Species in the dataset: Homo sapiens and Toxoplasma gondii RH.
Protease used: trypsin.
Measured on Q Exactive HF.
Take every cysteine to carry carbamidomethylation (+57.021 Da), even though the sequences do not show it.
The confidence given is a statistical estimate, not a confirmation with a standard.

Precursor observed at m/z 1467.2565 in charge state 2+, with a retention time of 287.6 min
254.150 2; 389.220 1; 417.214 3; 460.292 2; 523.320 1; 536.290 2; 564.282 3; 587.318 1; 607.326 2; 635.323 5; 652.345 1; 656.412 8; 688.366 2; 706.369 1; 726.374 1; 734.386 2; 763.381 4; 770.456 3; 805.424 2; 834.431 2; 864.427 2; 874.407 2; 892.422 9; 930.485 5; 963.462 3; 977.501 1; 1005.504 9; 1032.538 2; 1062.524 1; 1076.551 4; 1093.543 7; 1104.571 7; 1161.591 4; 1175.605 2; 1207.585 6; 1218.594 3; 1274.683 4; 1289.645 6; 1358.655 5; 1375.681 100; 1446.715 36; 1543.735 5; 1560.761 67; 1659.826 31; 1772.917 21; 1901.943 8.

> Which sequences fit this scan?
VVAPGVYFAQELVNAPANYCNPVTLAR [99%]

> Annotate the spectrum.
mz,ion
254.150,internal-PGV
417.214,internal-PGVY
460.292,y4
523.320,b6
564.282,internal-PGVYF
635.323,internal-PGVYFA
656.412,y6
770.456,y7
930.485,y8
1032.538,b10
1093.543,y9
1161.591,b11
1207.585,y10
1274.683,b12
1358.655,y12-NH3
1375.681,y12
1446.715,y13
1543.735,y14-NH3
1560.761,y14
1659.826,y15
1772.917,y16
1901.943,y17

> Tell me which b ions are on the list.
b6, b10, b11 and b12.

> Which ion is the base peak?
Ion y12 is the peak at m/z 1375.681: the last 12 residues (PANYCNPVTLAR), charge 1+.

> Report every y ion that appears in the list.
y4, y6, y7, y8, y9, y10, y12, y13, y14, y15, y16 and y17.